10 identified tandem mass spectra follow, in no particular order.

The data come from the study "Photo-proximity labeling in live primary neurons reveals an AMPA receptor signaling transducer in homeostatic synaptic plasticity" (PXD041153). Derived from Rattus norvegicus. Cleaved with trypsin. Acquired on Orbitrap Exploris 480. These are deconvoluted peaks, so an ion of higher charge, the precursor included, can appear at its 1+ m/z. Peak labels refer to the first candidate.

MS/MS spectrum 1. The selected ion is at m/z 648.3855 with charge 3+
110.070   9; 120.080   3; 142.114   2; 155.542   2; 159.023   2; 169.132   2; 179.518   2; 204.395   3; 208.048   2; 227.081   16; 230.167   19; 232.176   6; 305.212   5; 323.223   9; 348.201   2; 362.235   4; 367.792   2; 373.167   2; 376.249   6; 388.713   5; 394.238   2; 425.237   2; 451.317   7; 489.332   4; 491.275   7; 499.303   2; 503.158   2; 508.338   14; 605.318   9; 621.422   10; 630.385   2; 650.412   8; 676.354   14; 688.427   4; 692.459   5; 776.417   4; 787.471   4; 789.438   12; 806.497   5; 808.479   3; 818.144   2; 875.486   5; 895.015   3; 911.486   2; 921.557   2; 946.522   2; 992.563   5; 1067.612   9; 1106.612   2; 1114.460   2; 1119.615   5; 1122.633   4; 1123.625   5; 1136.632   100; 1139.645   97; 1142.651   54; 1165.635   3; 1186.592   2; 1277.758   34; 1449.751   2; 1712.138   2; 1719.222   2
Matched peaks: 451.32 = y1 +K[+304.2071] | 650.41 = y3 +AQ | 787.47 = y4 +H | 394.24 = y4++ | 499.30 = y6++ +PL | 376.25 = b1 +[+304.2071]-A | 776.42 = b6 | 875.49 = b7 +V | 946.52 = b8 +A | 348.20 = PLH internal | 110.07 = imm(H) | 305.21 = intact tag
Leading candidate: [+304.2071]-AASGQGVAPLHAQK[+304.2071] (confidence 90%)

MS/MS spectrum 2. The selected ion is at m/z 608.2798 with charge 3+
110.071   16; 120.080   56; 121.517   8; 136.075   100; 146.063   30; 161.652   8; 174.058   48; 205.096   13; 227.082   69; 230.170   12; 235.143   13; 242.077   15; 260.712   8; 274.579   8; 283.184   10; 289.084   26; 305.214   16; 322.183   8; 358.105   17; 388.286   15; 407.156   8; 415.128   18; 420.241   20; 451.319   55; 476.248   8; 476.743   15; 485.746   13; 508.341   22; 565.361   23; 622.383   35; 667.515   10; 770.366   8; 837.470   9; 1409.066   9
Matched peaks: 451.32 = y1 +K[+304.2071] | 508.34 = y2 +G | 565.36 = y3 +G | 283.18 = y3++ | 622.38 = y4 +G | 837.47 = y7 +GGT | 174.06 = b1 +[+42.0106]-M | 289.08 = b2 +D | 358.11 = b3-H2O | 415.13 = b4-H2O | 146.06 = a1 | 205.10 = GF internal | 407.16 = DSGF internal | 120.08 = imm(F) | 305.21 = intact tag
Leading candidate: [+42.0106]-MDSGFGSDFGGTGGGK[+304.2071] (confidence 90%)

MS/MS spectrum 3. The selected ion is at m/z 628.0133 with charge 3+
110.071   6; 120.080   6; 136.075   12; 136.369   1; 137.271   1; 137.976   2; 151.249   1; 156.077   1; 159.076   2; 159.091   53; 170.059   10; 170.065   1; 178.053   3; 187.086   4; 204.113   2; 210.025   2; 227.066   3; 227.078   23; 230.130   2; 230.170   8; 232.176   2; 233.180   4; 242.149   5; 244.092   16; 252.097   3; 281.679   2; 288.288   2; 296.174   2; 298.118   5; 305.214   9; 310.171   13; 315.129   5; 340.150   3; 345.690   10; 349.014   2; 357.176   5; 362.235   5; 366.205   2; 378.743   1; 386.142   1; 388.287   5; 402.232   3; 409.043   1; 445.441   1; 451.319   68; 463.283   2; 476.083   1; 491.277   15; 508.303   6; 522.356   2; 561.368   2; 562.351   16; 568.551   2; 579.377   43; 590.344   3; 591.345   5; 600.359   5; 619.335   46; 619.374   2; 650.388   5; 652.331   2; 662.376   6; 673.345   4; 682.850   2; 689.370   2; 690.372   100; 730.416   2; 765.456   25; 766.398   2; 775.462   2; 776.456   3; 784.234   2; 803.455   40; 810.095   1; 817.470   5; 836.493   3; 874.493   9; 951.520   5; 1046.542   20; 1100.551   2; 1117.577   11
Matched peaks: 451.32 = y1 +K[+304.2071] | 579.38 = y2 +Q | 765.46 = y3 +W | 836.49 = y4 +A | 951.52 = y5 +D | 362.24 = b1 +[+304.2071]-G | 491.28 = b2 +E | 619.34 = b3 +Q | 690.37 = b4 +A | 803.46 = b5 +L | 1046.54 = b7 +QD | 1117.58 = b8 +A | 561.37 = y2-H2O | 562.35 = y2-NH3 | 281.68 = y2-NH3++ | 673.35 = b4-NH3 | 1100.55 = b8-NH3 | 463.28 = a2 | 591.35 = a3 | 662.38 = a4 | 775.46 = a5 | 242.15 = LQ internal | 244.09 = QD internal | 315.13 = QDA internal | 357.18 = LQD internal | 159.09 = imm(W) | 305.21 = intact tag
Leading candidate: [+304.2071]-GEQALQDAWQK[+304.2071] (confidence 99%)

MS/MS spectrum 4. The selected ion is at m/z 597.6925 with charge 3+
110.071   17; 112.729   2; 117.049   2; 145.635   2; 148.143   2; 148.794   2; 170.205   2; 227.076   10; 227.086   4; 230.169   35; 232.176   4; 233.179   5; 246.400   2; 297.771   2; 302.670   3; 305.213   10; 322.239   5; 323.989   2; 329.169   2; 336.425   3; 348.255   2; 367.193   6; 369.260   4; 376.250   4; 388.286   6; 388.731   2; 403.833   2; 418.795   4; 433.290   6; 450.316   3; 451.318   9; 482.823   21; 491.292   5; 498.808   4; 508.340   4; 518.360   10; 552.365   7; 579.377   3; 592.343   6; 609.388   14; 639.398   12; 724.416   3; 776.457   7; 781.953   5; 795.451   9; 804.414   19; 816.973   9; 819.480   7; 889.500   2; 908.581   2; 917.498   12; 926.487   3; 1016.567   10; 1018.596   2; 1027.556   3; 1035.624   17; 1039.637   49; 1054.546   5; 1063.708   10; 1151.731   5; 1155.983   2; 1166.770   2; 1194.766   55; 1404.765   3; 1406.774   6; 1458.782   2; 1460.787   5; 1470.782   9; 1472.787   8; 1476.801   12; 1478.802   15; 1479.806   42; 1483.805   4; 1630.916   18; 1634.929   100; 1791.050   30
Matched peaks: 451.32 = y1 +K[+304.2071] | 508.34 = y2 +G | 609.39 = y3 +T | 724.42 = y4 +D | 795.45 = y5 +A | 926.49 = y6 +M | 1054.55 = y7 +Q | 369.26 = b1++ +[+304.2071]-K[+304.2071] | 433.29 = b2++ +Q | 498.81 = b3++ +M | 1791.05 = precursor | 305.21 = intact tag
Leading candidate: [+304.2071]-K[+304.2071]QMADTGK[+304.2071] (confidence 90%)

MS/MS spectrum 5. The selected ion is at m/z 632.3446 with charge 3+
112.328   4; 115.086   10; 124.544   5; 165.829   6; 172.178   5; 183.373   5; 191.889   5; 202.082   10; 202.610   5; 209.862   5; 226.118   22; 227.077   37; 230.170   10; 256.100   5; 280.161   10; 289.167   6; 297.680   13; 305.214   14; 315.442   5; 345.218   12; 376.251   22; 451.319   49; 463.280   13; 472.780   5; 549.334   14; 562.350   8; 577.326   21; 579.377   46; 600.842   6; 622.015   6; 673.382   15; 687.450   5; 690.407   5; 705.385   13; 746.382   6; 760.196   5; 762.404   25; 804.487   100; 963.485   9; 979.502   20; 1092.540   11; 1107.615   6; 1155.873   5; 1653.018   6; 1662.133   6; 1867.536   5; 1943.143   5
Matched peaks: 451.32 = y1 +K[+304.2071] | 579.38 = y2 +Q | 804.49 = y4 +PQ | 376.25 = b1 +[+304.2071]-A | 463.28 = b2 +S | 577.33 = b3 +N | 705.39 = b4 +Q | 762.40 = b5 +G | 963.49 = b7 +NS | 562.35 = y2-NH3 | 690.41 = y3-NH3 | 549.33 = a3 | 202.08 = SN internal | 226.12 = QP internal | 305.21 = intact tag
Leading candidate: [+304.2071]-ASNQGNSQPQQK[+304.2071] (confidence 99%)

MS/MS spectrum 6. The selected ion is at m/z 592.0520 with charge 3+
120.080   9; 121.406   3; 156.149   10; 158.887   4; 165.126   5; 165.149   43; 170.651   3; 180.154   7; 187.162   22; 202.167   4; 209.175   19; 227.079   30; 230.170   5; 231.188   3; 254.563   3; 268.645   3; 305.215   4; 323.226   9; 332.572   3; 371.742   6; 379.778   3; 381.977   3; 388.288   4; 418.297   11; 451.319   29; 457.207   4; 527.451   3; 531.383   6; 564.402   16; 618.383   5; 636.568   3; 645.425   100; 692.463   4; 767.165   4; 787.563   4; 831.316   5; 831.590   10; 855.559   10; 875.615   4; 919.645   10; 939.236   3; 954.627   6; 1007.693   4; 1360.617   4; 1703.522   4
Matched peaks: 451.32 = y1 +K[+304.2071] | 564.40 = y2 +L | 692.46 = y3 +Q | 418.30 = b1 +[+304.2071]-L | 531.38 = b2 +L | 645.43 = b3 +N | 855.56 = b5 +PL | 954.63 = b6 +V | 305.22 = intact tag
Leading candidate: [+304.2071]-LLNPLVQQLK[+304.2071] (confidence 99%)

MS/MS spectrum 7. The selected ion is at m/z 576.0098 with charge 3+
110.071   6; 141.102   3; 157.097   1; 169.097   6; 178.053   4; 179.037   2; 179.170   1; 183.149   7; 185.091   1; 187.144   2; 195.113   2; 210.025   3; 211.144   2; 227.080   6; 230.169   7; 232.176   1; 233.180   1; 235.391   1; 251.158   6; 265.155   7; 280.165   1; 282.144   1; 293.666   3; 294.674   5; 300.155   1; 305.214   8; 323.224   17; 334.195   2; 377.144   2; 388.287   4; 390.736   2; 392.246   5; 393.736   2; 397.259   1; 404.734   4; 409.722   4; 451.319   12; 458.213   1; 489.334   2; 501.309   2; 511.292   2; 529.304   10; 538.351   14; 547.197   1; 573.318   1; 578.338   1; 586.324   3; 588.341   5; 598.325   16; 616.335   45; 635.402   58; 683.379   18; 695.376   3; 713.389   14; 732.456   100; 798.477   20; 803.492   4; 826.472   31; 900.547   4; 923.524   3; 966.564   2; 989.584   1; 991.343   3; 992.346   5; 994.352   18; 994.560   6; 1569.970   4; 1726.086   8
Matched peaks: 451.32 = y1 +K[+304.2071] | 538.35 = y2 +S | 635.40 = y3 +P | 732.46 = y4 +P | 803.49 = y5 +A | 900.55 = y6 +P | 392.25 = b1 +[+304.2071]-S | 529.30 = b2 +H | 265.16 = b2++ | 616.34 = b3 +S | 713.39 = b4 +P | 826.47 = b5 +L | 923.52 = b6 +P | 994.56 = b7 +A | 393.74 = y5-NH3++ | 511.29 = b2-H2O | 598.33 = b3-H2O | 695.38 = b4-H2O | 404.73 = b5-H2O++ | 501.31 = a2 | 588.34 = a3 | 798.48 = a5 | 966.56 = a7 | 141.10 = PA-CO internal | 157.10 = SP-CO internal | 169.10 = PA internal | 183.15 = PL-CO internal | 185.09 = SP internal | 195.11 = PP internal | 211.14 = PL internal | 282.14 = PPS internal | 110.07 = imm(H) | 305.21 = intact tag
Leading candidate: [+304.2071]-SHSPLPAPPSK[+304.2071] (confidence 99%)

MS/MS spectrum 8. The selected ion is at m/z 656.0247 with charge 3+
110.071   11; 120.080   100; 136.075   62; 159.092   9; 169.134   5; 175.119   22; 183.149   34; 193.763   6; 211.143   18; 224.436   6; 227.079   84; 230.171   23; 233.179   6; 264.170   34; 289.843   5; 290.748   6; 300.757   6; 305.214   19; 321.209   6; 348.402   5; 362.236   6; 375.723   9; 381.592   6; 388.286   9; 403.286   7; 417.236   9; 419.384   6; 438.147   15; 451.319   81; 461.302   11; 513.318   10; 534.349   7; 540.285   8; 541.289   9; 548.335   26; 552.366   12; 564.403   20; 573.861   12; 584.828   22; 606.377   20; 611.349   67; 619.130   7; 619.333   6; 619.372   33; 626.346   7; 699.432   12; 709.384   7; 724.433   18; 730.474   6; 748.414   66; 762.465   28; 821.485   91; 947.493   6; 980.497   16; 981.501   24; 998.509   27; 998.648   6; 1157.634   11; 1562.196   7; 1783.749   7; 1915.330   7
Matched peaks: 451.32 = y1 +K[+304.2071] | 611.35 = y2 +C[+57.0215] | 724.43 = y3 +L | 821.49 = y4 +P | 362.24 = b1 +[+304.2071]-G | 461.30 = b2 +V | 548.34 = b3 +S | 619.37 = b4 +A | 748.41 = b5 +E | 998.51 = b7 +YS | 980.50 = b7-H2O | 183.15 = PL-CO internal | 211.14 = PL internal | 120.08 = imm(F) | 136.08 = imm(Y) | 305.21 = intact tag
Leading candidate: [+304.2071]-GVSAEYSFPLC[+57.0215]K[+304.2071] (confidence 99%)

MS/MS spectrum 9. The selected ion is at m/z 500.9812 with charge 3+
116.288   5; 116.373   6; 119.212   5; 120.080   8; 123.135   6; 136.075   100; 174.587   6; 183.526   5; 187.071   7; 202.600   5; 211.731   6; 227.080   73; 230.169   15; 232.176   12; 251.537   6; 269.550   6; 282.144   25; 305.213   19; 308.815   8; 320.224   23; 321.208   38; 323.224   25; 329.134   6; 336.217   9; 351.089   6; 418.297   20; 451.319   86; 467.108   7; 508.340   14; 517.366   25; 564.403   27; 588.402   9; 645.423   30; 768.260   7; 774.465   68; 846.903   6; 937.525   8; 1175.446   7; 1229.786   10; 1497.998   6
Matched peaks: 451.32 = y1 +K[+304.2071] | 564.40 = y2 +L | 418.30 = b1 +[+304.2071]-L | 517.37 = b2 +V | 588.40 = b3 +A | 645.42 = b4 +G | 774.47 = b5 +E | 937.53 = b6 +Y | 187.07 = GE internal | 136.08 = imm(Y) | 305.21 = intact tag
Leading candidate: [+304.2071]-LVAGEYLK[+304.2071] (confidence 99%)

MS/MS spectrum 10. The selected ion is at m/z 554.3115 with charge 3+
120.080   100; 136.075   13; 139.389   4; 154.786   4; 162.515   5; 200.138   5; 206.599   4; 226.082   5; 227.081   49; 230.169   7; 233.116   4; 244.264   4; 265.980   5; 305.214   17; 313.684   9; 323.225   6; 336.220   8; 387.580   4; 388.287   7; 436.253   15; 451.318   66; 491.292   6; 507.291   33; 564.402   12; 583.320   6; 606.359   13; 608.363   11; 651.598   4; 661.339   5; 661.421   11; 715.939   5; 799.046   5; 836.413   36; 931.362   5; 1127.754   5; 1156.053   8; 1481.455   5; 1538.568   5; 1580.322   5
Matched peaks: 451.32 = y1 +K[+304.2071] | 564.40 = y2 +L | 436.25 = b1 +[+304.2071]-M | 507.29 = b2 +A | 606.36 = b3 +V | 836.41 = b5 +DD | 661.42 = y3-NH3 | 120.08 = imm(F) | 305.21 = intact tag
Leading candidate: [+304.2071]-MAVDDFNLK[+304.2071] (confidence 99%)